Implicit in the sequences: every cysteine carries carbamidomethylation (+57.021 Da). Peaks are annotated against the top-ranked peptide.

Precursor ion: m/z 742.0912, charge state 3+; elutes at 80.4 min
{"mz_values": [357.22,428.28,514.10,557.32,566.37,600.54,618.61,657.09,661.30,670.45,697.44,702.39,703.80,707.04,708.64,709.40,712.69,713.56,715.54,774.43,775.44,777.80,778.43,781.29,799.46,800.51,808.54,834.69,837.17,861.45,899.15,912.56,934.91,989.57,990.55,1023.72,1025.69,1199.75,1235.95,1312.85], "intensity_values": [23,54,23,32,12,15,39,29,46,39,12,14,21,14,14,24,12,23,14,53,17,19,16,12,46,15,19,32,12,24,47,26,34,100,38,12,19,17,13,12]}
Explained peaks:
m/z 357.22: y3
m/z 428.28: y4
m/z 557.32: y5
m/z 600.54: b10++
m/z 618.61: y11++
m/z 657.09: b11++
m/z 661.30: b5
m/z 670.45: y6
m/z 703.80: y18+++
m/z 713.56: b12++
m/z 774.43: b6
m/z 775.44: b6 isotope
m/z 777.80: b13++
m/z 799.46: y7
m/z 800.51: y7 isotope
m/z 834.69: b14++
m/z 861.45: b7
m/z 899.15: b15++
m/z 912.56: y8
m/z 934.91: b16++
m/z 989.57: b8
m/z 990.55: b8 isotope
m/z 1025.69: y9
m/z 1199.75: b10
m/z 1312.85: b11
Peptide: [Formyl]-SREIFLSQPILLELEAPLK
P(correct): 0.65
Other candidates: S[Formyl]REIFLSQPILLELEAPLK (prob. 0.15)
Precursor neutral mass: 2223.252 Da

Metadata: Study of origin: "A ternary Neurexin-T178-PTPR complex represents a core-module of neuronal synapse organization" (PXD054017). The study covers Mus musculus and Rattus norvegicus. Sample conditions: material: brain membrane fraction; treatment: affinity purification with anti-GBRG2; method: Orbitrap Elite, CID top10. Protease: trypsin. Fragmented by CID. MS2 resolution: low (0.5 m/z tolerance).